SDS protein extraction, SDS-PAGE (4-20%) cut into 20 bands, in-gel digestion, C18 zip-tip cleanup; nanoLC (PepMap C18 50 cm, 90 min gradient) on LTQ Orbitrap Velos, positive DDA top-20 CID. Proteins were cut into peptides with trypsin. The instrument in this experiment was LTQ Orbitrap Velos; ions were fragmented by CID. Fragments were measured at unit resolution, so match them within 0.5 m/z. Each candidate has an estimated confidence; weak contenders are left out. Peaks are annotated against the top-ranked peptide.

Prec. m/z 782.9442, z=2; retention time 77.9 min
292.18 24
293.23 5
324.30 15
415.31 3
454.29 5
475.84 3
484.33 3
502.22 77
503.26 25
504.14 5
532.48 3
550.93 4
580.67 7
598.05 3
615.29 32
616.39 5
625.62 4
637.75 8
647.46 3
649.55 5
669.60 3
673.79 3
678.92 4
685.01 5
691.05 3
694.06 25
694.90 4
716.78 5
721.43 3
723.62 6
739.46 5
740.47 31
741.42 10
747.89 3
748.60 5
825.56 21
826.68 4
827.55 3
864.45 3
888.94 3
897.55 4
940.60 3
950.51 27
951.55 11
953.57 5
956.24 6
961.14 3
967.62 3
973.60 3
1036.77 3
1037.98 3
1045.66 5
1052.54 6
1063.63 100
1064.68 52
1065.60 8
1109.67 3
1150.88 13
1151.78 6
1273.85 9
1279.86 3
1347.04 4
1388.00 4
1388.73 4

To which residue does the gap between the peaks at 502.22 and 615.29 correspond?
The match is leucine or isoleucine (L/I): gap 113.07, residue mass 113.08.

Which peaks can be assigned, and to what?
292.18  y2
415.31  b4
502.22  y4
503.26  y4 isotope
615.29  y5
616.39  y5 isotope
694.06  b13++
740.47  b7
741.42  b7 isotope
825.56  y7
826.68  y7 isotope
940.60  y8
950.51  b9
951.55  b9 isotope
1045.66  b10-H2O
1063.63  b10
1064.68  b10 isotope
1150.88  y10
1151.78  y10 isotope
1273.85  b12

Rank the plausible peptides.
ASQKPLDPILPLLC[Carbamidomethyl]
Match probability: 99%

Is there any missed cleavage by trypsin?
Count: 0.

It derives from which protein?
Uncharacterized protein (A0A8D0IXJ1), residues 250 to 263.

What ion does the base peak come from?
Ion: b10. m/z: 1063.63. Corresponds to the first 10 residues (ASQKPLDPIL), charge 1+.